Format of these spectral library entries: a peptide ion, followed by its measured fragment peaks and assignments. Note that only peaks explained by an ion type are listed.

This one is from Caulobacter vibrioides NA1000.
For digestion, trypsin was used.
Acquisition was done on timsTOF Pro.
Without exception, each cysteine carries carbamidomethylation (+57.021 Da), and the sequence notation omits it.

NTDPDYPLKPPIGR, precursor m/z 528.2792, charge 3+
- 221.64	2.12 [y(4)^2]
- 270.17	3.52 [y(5)^2]
- 313.11	2.55 [b(3)-H2O]
- 328.11	4.45 [internal DPD]
- 331.13	3.34 [b(3)]
- 334.21	4.09 [y(6)^2]
- 374.21	1.97 [internal YPL]
- 376.15	10.80 [internal PDY]
- 382.25	2.26 [y(7)-NH3^2]
- 439.29	6.74 [y(8)^2]
- 442.28	23.75 [y(4)]
- 473.20	2.01 [internal PDYP]
- 502.30	3.48 [internal YPLK]
- 522.31	3.16 [y(5)-NH3]
- 539.33	100.00 [y(5)]
- 578.32	2.58 [y(10)^2]
- 586.29	3.55 [internal PDYPL]
- 626.86	21.31 [y(11)^2]
- 650.40	2.04 [y(6)-NH3]
- 667.42	5.38 [y(6)]
- 780.51	10.55 [y(7)]
- 860.54	4.45 [y(8)-NH3]
- 877.56	32.52 [y(8)]
- 1040.62	22.92 [y(9)]
- 1234.70	3.34 [y(11)-H2O]
ID confidence: very high, 99%